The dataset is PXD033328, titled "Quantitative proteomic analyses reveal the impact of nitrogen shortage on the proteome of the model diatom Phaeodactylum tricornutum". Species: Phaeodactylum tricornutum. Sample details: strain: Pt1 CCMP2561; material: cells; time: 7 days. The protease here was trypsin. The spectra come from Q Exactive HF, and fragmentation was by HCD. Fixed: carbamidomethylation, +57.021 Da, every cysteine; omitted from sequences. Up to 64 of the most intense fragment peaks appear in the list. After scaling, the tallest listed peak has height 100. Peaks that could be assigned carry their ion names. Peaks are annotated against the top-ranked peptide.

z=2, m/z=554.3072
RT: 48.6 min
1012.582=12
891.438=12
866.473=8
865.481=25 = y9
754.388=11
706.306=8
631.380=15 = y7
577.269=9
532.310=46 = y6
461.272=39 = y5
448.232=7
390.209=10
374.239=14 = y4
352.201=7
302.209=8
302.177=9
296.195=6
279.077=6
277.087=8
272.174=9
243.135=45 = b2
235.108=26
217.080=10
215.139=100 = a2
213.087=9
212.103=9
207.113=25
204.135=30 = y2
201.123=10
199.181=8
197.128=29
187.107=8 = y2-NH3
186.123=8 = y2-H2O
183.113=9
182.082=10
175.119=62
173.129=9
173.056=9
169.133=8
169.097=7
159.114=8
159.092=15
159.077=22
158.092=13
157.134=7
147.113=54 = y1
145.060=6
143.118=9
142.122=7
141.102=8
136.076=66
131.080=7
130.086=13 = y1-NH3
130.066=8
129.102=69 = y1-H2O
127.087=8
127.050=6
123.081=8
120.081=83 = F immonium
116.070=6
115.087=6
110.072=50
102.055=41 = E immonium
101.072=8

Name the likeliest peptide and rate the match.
{"LESFVASGLGK": "99%"}

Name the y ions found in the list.
y1, y2, y4, y5, y6, y7 and y9.

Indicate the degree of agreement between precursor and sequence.
Theoretical m/z 554.3059; mass error +2.4 ppm.

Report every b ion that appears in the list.
b2.